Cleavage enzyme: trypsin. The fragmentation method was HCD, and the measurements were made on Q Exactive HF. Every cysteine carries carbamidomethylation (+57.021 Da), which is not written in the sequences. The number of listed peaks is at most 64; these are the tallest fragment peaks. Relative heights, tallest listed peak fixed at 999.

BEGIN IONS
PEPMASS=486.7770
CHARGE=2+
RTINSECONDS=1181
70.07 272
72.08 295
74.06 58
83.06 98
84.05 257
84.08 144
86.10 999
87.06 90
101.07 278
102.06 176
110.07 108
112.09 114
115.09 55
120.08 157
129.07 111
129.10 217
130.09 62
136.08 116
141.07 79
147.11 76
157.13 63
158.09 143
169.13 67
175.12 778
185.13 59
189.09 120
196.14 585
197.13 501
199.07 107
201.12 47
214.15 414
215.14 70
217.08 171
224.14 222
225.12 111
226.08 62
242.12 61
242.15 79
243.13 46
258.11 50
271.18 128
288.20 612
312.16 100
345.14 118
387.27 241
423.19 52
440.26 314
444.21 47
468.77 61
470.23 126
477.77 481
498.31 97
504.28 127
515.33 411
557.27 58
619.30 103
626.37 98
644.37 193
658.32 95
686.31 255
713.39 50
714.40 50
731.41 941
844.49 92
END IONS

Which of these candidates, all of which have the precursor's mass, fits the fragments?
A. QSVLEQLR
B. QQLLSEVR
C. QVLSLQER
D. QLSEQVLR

The answer is D.

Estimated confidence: 0.99
Matched peaks:
mz,ion
175.12,y1
288.20,y2
387.27,y3
515.33,y4
644.37,y5
731.41,y6
844.49,y7
242.15,b2
158.09,y1-NH3
271.18,y2-NH3
498.31,y4-NH3
626.37,y5-H2O
713.39,y6-H2O
224.14,b2-H2O
225.12,b2-NH3
312.16,b3-NH3
101.07,a1
214.15,a2
477.77,prec-H2O++
189.09,int SE-CO
199.07,int SE-H2O
201.12,int LS
217.08,int SE
258.11,int EQ
345.14,int SEQ
444.21,int SEQV
72.08,imm(V)
84.05,imm(E-H2O)
86.10,imm(L/I)
102.06,imm(E)
112.09,imm(R-NH3)